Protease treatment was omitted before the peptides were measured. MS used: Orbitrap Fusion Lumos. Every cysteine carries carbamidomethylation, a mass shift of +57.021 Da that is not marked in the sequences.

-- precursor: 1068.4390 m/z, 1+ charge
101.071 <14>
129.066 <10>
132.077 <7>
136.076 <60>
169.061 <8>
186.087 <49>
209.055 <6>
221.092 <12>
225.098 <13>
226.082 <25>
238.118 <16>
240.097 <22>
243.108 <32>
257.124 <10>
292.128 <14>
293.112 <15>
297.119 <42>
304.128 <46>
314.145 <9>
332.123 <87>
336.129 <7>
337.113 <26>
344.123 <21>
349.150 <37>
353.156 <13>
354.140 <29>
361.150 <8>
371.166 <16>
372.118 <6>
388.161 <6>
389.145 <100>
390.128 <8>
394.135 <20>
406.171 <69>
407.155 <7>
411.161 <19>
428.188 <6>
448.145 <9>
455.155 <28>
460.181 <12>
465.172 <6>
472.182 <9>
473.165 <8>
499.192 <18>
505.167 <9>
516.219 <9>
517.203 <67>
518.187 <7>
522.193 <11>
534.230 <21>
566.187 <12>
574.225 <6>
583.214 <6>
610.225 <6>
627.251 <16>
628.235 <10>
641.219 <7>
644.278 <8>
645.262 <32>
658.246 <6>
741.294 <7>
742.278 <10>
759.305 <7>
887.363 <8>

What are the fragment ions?
b2 169.061
b3 332.123
b4 389.145
b5 517.203
b6 645.262
b7 759.305
b8 887.363
y2-H2O 292.128
y3-H2O 406.171
y4-H2O 534.230
b4-NH3 372.118
b5-H2O 499.192
b6-H2O 627.251
b6-NH3 628.235
b7-H2O 741.294
b7-NH3 742.278
a3 304.128
a4 361.150
int GQQ 314.145
int YGQ 349.150
int QQN 371.166
int GQQN 428.188
imm. Q 101.071
imm. Y 136.076

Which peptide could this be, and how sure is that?
(-17.03)-QGYGQQNQY
Match confidence: 0.99